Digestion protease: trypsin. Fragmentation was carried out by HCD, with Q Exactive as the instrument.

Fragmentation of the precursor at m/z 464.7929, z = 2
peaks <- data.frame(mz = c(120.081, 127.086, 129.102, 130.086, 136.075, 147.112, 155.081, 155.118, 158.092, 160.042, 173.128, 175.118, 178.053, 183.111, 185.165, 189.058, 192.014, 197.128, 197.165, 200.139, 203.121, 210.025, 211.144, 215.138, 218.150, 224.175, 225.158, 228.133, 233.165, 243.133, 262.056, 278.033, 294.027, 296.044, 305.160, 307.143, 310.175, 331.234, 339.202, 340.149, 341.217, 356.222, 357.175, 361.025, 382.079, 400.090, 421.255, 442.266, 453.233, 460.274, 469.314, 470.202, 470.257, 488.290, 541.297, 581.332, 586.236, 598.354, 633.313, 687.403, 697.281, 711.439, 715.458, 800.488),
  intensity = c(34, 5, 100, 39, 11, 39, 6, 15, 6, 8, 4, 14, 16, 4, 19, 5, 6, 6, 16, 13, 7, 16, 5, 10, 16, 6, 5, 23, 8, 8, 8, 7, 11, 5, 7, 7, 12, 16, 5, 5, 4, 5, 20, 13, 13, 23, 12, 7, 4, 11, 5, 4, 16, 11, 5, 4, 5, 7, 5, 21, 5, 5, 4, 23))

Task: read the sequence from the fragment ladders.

For the precursor at m/z 464.7929 in charge state 2+, the neutral mass is 927.571 Da.

y-ion ladder, read starting at the C-terminus, from H2O plus a proton (19.018):
y1 147.112: +128.094 = K
y2 218.150: +71.038 = A
y3 331.234: +113.084 = L/I
y4 460.274: +129.040 = E
y6 687.403: +227.129 = possibly A + R, or L/I + N, or Q + V
y7 800.488: +113.085 = L/I
Last y ion to whole peptide (MH+): 128.09 = K

b ions, from the N-terminus, starting at a proton (1.007):
b? 469.314: +468.307 = a gap (residues unknown)
b? 598.354: +129.040 = E
b? 711.439: +113.085 = L/I
Going from the last b ion to the whole peptide (MH+ minus water): 199.13 = possibly A + K

So far the sequence reads KL[227.129]ELAK, with masses in place of the unread parts. Mass does not tell L from I, so L stands for either.

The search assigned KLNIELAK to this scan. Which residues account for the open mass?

NI accounts for the 227.129 gap (calc. 227.127).
The peptide's calculated mass is 927.575 Da.

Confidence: firm, 99%
Assignments: [(129.102, "y1-H2O"), (130.086, "y1-NH3"), (147.112, "y1"), (200.139, "y2-H2O"), (218.150, "y2"), (224.175, "b2-H2O"), (225.158, "b2-NH3"), (331.234, "y3"), (339.202, "b3-NH3"), (341.217, "internal-LNI"), (356.222, "b6²⁺"), (357.175, "internal-NIE"), (442.266, "y4-H2O"), (460.274, "y4"), (469.314, "b4"), (470.257, "internal-LNIE"), (581.332, "b5-NH3"), (598.354, "b5"), (687.403, "y6"), (711.439, "b6"), (800.488, "y7")]